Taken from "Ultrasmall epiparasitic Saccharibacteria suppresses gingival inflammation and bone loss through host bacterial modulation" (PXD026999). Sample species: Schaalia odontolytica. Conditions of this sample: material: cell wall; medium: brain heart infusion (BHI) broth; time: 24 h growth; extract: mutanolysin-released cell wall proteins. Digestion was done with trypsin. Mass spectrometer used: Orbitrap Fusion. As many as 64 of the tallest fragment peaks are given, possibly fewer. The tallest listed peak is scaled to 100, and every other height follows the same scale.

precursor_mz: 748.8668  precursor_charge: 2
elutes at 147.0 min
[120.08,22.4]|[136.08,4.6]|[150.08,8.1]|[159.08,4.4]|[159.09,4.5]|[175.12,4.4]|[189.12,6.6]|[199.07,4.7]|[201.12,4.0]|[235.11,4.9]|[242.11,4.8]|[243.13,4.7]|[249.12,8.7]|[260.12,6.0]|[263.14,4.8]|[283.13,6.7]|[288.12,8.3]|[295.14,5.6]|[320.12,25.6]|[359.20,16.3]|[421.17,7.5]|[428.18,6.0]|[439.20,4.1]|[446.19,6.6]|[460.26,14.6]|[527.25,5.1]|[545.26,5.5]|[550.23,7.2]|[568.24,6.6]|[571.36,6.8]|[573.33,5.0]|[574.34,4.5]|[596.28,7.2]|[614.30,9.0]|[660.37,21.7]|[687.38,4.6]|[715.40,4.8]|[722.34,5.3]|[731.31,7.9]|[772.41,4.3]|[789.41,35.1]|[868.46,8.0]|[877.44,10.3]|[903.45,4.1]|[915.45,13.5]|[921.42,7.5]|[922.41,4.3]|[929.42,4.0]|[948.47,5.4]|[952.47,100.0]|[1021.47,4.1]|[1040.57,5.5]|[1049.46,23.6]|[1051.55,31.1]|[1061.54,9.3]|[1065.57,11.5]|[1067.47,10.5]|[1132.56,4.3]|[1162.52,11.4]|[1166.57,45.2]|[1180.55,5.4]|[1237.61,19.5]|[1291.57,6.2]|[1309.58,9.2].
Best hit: SATADVYESLTPSR
ID confidence: 0.99
Modifications: none; Molecular formula: C63H101N17O25; Monoisotopic mass: 1495.7155 Da; Matched intensity: 50%; Cleavages seen: 11 of 13; Residues the ladder does not order: S1-A2, P12-S13
Annotation: 952.47 -> y8, 1166.57 -> y10, 789.41 -> y7, 1051.55 -> y9, 660.37 -> y6, 1237.61 -> y11, 359.20 -> y3, 460.26 -> y4, 288.12 -> internal TAD, 446.19 -> b5, 428.18 -> b5-H2O, 260.12 -> b3, 545.26 -> b6, 527.25 -> b6-H2O, 573.33 -> y5, 242.11 -> b3-H2O, 136.08 -> Imm-Y, 175.12 -> y1, 159.08 -> b2, 201.12 -> internal SL